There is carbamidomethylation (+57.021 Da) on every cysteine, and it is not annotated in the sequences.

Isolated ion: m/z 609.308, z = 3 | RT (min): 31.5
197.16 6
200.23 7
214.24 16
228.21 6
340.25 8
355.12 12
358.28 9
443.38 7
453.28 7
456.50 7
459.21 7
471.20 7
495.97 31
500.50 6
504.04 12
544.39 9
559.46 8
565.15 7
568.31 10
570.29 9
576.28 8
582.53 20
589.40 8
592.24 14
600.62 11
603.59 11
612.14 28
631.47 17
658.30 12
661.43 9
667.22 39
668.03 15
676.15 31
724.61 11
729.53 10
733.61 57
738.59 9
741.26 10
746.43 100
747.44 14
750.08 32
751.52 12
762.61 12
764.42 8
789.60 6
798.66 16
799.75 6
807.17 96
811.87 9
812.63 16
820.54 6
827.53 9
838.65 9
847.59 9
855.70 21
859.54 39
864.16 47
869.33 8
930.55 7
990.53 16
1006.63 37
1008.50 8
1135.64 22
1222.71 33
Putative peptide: no peptide assigned

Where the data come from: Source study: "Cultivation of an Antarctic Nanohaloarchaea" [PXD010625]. Recorded for this sample: run type: fraction series; organism: Candidatus Nanohaloarchaeum antarcticus with Halorubrum lacusprofundi (enrichment co-culture); material: cells (whole cell protein extract); extract: SDS-PAGE gel slice, in-gel trypsin digest; fraction: gel slice 95-175 kDa. Proteins were proteolysed with trypsin. Recorded on Orbitrap Fusion Lumos. Fragment tolerance: 0.5 m/z.